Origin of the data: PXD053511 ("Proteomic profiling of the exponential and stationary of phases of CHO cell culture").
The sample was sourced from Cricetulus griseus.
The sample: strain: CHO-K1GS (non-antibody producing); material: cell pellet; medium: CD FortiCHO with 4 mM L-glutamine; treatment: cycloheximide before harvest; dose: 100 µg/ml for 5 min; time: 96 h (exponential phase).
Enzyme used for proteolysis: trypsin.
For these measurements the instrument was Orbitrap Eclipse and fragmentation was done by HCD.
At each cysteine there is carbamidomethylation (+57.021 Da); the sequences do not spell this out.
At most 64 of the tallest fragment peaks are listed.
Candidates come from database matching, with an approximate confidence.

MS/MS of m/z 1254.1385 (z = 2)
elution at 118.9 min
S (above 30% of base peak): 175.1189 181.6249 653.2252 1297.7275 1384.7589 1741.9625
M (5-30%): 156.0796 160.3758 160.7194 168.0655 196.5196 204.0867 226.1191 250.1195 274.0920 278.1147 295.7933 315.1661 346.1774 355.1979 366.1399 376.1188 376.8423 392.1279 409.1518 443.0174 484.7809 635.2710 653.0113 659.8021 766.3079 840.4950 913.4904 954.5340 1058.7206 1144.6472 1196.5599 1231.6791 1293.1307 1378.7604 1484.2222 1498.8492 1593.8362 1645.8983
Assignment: NYMEDIPFLSPVFNPQEVLVR (confidence 90%)
Calculated monoisotopic mass: 2506.2566 Da
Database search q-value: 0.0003
Fragment ions: 175.12 [y1 +R], 840.50 [y7], 954.53 [y8 +N], 1297.73 [y11 +PVF], 1384.76 [y12 +S], 1741.96 [y15 +PFL], 278.11 [b2 +NY], 409.15 [b3 +M], 653.23 [b5 +ED], 766.31 [b6 +I], 392.13 [b3-NH3], 250.12 [a2], 226.12 [int(PQ)], 376.12 [int(MED)]